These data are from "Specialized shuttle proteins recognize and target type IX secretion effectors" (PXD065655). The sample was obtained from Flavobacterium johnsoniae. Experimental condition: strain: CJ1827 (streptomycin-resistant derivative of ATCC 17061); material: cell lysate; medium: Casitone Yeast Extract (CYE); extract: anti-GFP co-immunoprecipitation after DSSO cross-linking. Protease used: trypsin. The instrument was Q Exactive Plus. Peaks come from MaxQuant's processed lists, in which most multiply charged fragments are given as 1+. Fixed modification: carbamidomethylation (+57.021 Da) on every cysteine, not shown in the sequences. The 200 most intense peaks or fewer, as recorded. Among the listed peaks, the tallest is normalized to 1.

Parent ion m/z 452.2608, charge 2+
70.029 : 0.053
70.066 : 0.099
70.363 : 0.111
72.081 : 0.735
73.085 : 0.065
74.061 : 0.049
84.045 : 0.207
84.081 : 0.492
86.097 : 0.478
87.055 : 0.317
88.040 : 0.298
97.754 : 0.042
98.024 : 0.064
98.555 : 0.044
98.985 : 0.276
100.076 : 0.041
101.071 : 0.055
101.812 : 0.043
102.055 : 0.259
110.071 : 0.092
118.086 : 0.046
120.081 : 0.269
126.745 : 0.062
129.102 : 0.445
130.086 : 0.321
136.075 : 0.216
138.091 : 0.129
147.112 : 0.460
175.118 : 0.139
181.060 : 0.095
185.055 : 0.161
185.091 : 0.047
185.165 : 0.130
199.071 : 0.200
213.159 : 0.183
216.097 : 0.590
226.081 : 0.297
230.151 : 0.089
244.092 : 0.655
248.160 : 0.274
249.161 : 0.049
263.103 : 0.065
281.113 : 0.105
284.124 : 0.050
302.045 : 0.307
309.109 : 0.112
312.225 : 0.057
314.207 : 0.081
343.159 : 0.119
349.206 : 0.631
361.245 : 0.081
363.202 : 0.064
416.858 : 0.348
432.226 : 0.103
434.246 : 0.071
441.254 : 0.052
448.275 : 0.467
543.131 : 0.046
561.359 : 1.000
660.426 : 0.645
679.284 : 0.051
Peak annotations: [(561.36, "y5"), (72.08, "immonium V"), (244.09, "b2"), (660.43, "y6"), (349.21, "y3"), (216.10, "a2"), (84.08, "immonium K-17"), (86.10, "immonium L/I"), (448.28, "y4"), (147.11, "y1"), (129.10, "y1-18"), (130.09, "y1-17"), (87.06, "a1"), (226.08, "b2-18"), (248.16, "y2"), (102.06, "immonium E"), (84.05, "immonium E-18"), (213.16, "int(VI)"), (185.17, "int(VI-28)"), (343.16, "b3"), (230.15, "y2-18"), (314.21, "int(IVT)"), (73.09, "immonium V iso1"), (312.23, "int(VIV)"), (74.06, "immonium T")]
Peptide candidates:
  NEVIVTTK - near certain
Share of listed intensity explained: 69% | Precursor neutral mass: 902.507 Da | Order not shown by the fragments: N1-E2